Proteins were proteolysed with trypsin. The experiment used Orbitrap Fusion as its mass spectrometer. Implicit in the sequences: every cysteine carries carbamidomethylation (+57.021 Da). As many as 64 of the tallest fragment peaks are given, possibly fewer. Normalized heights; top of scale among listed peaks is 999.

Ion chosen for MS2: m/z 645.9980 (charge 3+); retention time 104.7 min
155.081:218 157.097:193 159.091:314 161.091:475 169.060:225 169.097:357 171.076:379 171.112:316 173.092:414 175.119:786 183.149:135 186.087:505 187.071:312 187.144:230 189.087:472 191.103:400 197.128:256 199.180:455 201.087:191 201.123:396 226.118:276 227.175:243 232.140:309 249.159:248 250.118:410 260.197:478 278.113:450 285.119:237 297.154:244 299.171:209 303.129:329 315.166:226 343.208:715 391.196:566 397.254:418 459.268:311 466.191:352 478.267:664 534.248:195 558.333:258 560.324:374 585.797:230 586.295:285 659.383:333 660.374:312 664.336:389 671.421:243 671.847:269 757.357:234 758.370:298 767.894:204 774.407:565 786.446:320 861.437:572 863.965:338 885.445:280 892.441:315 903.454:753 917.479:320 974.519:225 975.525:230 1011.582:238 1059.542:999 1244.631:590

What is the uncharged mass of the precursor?
Neutral mass = 3 × (m/z − 1.00728) = 1934.972 Da.

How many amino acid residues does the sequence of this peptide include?
17 amino acid residues.

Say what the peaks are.
y2+ at 260.20, y3+ at 397.25, y4+ at 560.32, y5+ at 659.38, y6+ at 774.41, y7+ at 903.45, y9+ at 1059.54, y11+ at 1244.63, b2+ at 189.09, b3+ at 303.13, b4+ at 466.19, y7-H2O+ at 885.45, y10-NH3++ at 585.80, b2-H2O+ at 171.08, b3-H2O+ at 285.12, a2+ at 161.09, internal LGQ at 299.17, internal NYL at 391.20, y10-NH3++ isotope at 586.30

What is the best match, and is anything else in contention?
STNYLLGQGVEDVYHLK, firm

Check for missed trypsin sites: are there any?
Zero missed sites.

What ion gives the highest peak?
Peak at m/z 1059.542, assigned y9+: the last 9 residues (GVEDVYHLK), charge 1+.

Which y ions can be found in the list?
y2, y3, y4, y5, y6, y7, y9 and y11.